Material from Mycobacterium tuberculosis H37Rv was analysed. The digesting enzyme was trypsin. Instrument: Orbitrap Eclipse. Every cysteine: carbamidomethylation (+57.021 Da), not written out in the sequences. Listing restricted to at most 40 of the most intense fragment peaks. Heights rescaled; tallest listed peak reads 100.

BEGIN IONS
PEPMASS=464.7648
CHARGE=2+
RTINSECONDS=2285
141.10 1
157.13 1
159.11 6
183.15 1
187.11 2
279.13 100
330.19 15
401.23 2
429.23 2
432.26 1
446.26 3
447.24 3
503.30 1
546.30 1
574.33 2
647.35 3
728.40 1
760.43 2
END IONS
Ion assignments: [(432.26, "y4"), (546.30, "y5 +N"), (647.35, "y6 +T"), (760.43, "y7 +L"), (141.10, "a2")]
Sequence: APLTNAVSR (probable, 90%)
Monoisotopic mass: 927.5138 Da
Share of listed intensity explained: 6%
Backbone bonds with an ion: 4 of 8
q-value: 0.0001
Neutral mass: 927.515 Da